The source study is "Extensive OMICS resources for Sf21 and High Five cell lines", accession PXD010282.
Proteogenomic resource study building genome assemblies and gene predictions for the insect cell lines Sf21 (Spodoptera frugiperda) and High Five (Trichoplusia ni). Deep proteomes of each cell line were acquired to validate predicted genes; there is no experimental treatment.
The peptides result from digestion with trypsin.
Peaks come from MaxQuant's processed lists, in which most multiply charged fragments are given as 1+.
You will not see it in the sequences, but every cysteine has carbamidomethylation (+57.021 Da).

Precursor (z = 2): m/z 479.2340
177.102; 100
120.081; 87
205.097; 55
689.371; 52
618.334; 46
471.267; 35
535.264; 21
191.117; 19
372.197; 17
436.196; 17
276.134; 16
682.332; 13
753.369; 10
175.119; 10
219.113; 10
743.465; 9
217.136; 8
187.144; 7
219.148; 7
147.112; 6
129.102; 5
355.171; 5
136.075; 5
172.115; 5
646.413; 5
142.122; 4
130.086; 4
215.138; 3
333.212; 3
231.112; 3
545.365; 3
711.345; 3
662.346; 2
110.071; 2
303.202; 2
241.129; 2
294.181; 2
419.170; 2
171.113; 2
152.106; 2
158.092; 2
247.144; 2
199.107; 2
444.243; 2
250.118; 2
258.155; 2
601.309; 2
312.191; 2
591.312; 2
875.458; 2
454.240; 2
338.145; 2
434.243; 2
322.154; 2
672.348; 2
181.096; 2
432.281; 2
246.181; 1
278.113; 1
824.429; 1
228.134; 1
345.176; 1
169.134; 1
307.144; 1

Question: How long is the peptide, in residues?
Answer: It contains 8 residues.

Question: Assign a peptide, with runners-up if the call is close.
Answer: GFAFVNM[Oxidation]R
Chance of being right: 99%
Lower-ranked matches: none found

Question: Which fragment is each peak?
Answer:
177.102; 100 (a2)
120.081; 87 (imm F)
205.097; 55 (b2)
689.371; 52 (y6-CH4SO)
618.334; 46 (y5-CH4SO)
471.267; 35 (y4-CH4SO)
535.264; 21 (y4)
191.117; 19 (int FA-CO)
372.197; 17 (y3-CH4SO)
436.196; 17 (y3)
276.134; 16 (b3)
682.332; 13 (y5)
753.369; 10 (y6)
175.119; 10 (y1)
219.113; 10 (int FA)
743.465; 9 (?)
217.136; 8 (?)
187.144; 7 (?)
219.148; 7 (int FV-CO)
147.112; 6 (?)
129.102; 5 (?)
355.171; 5 (?)
136.075; 5 (?)
172.115; 5 (?)
646.413; 5 (?)
142.122; 4 (?)
130.086; 4 (?)
215.138; 3 (?)
333.212; 3 (?)
231.112; 3 (?)
545.365; 3 (?)
711.345; 3 (?)
662.346; 2 (?)
110.071; 2 (?)
303.202; 2 (?)
241.129; 2 (?)
294.181; 2 (?)
419.170; 2 (y3-NH3)
171.113; 2 (?)
152.106; 2 (?)
158.092; 2 (y1-NH3)
247.144; 2 (int FV)
199.107; 2 (?)
444.243; 2 (?)
250.118; 2 (?)
258.155; 2 (y2-CH4SO)
601.309; 2 (?)
312.191; 2 (?)
591.312; 2 (?)
875.458; 2 (?)
454.240; 2 (?)
338.145; 2 (?)
434.243; 2 (?)
322.154; 2 (y2)
672.348; 2 (?)
181.096; 2 (?)
432.281; 2 (?)
246.181; 1 (?)
278.113; 1 (?)
824.429; 1 (?)
228.134; 1 (?)
345.176; 1 (?)
169.134; 1 (?)
307.144; 1 (?)

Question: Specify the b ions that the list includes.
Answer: b2 and b3.

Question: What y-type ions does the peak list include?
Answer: y1, y2, y3, y4, y5 and y6.